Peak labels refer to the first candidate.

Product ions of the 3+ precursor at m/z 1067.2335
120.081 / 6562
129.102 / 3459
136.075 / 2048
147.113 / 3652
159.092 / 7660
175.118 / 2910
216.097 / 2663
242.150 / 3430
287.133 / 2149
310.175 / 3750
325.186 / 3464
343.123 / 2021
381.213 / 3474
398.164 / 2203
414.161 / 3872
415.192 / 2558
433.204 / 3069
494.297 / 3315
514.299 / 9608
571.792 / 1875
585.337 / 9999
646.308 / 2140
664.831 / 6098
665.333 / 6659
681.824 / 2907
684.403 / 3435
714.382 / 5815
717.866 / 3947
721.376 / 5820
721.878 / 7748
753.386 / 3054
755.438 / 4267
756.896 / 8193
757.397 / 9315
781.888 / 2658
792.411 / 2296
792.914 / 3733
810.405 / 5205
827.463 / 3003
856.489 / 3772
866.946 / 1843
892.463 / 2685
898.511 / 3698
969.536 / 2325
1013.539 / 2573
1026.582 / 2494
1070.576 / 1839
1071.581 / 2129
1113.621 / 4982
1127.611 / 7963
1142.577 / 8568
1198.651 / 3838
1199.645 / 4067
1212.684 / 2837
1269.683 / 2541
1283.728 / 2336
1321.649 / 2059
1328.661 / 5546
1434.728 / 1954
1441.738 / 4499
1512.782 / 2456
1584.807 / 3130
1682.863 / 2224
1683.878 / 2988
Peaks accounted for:
757.397  b14^2+ isotope
1142.577  b11
756.896  b14^2+
1127.611  y11
721.878  b13^2+ isotope
159.092  W immonium
665.333  b12^2+ isotope
120.081  F immonium
664.831  b12^2+
721.376  b13^2+
714.382  y6
1328.661  b12
1441.738  b13
1199.645  y12 isotope
1198.651  y12
310.175  y2
792.914  b15^2+ isotope
898.511  y8
147.113  y1
381.213  y3
129.102  y1-18
242.150  int. AAV
494.297  y4
827.463  y7
1683.878  b16 isotope
892.463  b17^2+
1013.539  b10
1269.683  y13
1512.782  b14
969.536  y9
792.411  b15^2+
1682.863  b16
1071.581  y10 isotope
136.075  Y immonium
571.792  b11^2+
1070.576  y10
Shortlist:
1) [Acetyl]-GLSSNSAVRVEWIAAVTFAAGTAALGYLAYK (confidence 99%)
Theoretical neutral mass: 3198.6713 Da
Matched intensity: 62%
Backbone bonds with an ion: 20 of 30
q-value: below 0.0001
Source protein: CDGSH iron-sulfur domain-containing protein 1 (Cisd1, Q91WS0)
Precursor neutral mass: 3198.679 Da
Order not fixed by the main ion series: G1-V10, G26-Y27

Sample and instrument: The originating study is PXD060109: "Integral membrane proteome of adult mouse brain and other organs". Species: Mus musculus. Recorded for this sample: genotype: wild type; material: heart; extract: integral membrane fraction (carbonate-extracted); time: adult. enzyme=trypsin.